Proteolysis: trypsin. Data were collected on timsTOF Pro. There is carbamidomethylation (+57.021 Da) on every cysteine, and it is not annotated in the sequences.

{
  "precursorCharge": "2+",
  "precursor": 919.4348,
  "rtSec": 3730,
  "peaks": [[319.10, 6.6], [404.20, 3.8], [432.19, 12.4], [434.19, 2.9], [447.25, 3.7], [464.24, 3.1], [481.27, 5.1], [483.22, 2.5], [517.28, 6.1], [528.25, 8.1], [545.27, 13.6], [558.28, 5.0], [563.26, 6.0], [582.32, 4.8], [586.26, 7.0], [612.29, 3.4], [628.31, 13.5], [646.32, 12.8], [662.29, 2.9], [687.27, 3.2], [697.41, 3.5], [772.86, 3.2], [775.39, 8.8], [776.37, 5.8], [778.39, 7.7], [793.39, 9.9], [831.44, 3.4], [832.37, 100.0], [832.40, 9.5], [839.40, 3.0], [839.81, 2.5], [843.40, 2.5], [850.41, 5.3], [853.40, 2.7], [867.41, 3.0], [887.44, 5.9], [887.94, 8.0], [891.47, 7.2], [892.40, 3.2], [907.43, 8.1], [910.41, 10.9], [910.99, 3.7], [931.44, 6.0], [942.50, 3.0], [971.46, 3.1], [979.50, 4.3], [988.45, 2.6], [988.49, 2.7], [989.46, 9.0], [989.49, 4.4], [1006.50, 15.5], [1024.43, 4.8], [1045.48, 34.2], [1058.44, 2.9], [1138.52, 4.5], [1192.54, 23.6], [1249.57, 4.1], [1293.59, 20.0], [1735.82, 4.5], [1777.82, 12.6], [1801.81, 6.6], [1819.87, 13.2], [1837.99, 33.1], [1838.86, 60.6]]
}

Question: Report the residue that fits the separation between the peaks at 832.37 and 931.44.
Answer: Gap 99.07: valine (V), residue mass 99.07.

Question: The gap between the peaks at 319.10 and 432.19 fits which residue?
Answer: Here the gap is 113.09, a match for leucine or isoleucine (L/I) with its residue mass of 113.08.

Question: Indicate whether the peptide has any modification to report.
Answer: Modified: yes (oxidation on M3).

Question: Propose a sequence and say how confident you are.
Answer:
#1 NGM(ox)LLTFGGVPGDSEEAK [99%]

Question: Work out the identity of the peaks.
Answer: 319.10 -> b3, 404.20 -> a4, 432.19 -> b4, 481.27 -> b5-CH4SO, 517.28 -> a5, 528.25 -> b5-NH3, 545.27 -> b5, 563.26 -> y5, 628.31 -> b6-H2O, 646.32 -> b6, 775.39 -> b7-H2O, 776.37 -> b7-NH3, 793.39 -> b7, 832.37 -> y8, 832.40 -> b8-H2O, 850.41 -> b8, 853.40 -> y17-H2O^2+, 887.44 -> prec-CH4SO^2+, 887.94 -> prec-CH4SO^2+ iso1, 907.43 -> b9, 931.44 -> y9, 942.50 -> b10-CH4SO, 988.45 -> y10, 988.49 -> b10-H2O, 989.46 -> b10-NH3, 1006.50 -> b10, 1045.48 -> y11, 1192.54 -> y12, 1293.59 -> y13

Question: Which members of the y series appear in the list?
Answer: y5, y8, y9, y10, y11, y12 and y13.